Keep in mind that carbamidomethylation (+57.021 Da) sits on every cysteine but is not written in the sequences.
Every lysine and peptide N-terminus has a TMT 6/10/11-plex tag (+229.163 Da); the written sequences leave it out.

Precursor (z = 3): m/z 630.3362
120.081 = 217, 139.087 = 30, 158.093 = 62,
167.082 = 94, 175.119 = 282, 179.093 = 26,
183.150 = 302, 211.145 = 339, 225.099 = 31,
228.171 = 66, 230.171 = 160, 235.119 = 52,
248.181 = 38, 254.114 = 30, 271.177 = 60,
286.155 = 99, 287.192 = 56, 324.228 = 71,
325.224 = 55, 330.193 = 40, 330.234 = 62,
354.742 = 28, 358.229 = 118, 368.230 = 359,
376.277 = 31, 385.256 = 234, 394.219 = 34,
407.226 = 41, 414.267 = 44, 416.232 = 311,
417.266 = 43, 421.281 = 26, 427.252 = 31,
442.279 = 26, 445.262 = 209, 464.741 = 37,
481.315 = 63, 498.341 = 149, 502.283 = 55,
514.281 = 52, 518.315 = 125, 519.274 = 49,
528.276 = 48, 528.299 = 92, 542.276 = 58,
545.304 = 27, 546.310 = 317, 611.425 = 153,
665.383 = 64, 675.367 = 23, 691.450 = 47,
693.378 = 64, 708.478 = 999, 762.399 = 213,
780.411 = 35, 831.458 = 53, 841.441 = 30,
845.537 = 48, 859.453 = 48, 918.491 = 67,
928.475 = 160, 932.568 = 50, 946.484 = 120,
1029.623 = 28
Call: GASTFS(+79.97)PSHPLLPLR
Confidence: almost certain
Formula: C80[13C]4H135N21[15N]O25P; Precursor mass error: +3.0 ppm; Intensity explained: 77%; Protein's organism: Mus musculus; Precursor neutral mass: 1887.987 Da; Residues whose order the peaks leave open: P13-L14
Peak identities: 708.478 is y6 | 368.230 is y3-17 | 211.145 is internal PL | 546.310 is b4 | 183.150 is internal PL-28 | 175.119 is y1 | 385.256 is y3 | 120.081 is imm(F) | 762.399 is b6-98 | 445.262 is b3 | 230.171 is tag ion | 611.425 is y5 | 498.341 is y4 | 518.315 is a4 | 946.484 is b8-98 | 358.229 is b2 | 528.299 is b4-18 | 324.228 is internal PLL | 693.378 is b5 | 665.383 is a5 | 481.315 is y4-17 | 330.234 is a2 | 158.093 is y1-17 | 271.177 is y2-17 | 542.276 is b9-98^2 | 287.192 is b1 | 235.119 is internal HP | 932.568 is y8 | 859.453 is b7-98 | 845.537 is y7 | 691.450 is y6-17 | 417.266 is a3 | 225.099 is internal SH | 427.252 is b3-18 | 1029.623 is y9 | 354.742 is y6^2 | 421.281 is internal PLLP | 675.367 is b5-18

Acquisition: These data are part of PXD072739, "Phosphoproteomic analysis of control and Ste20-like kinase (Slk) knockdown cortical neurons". Sampled organism(s): Mus musculus. The study asks which phosphorylation sites in mouse cortical neurons depend on the kinase SLK. Cultured neurons were transduced with control or shRNA against Slk lentivirus (5 replicates each), TMT10plex-labelled, combined, phospho-enriched and fractionated, so each run holds all conditions mixed. Sample conditions: material: cultured cortical neurons; time: 14-15 days in vitro; medium: Basal Medium Eagle with B-27, FBS, glucose, L-glutamine; extract: phosphopeptide enrichment; mixed conditions: control vector (channels 126-128C) and Slk knockdown shRNA (channels 129N-131). Enzyme: trypsin. MS/MS on Q Exactive, fragmentation by HCD.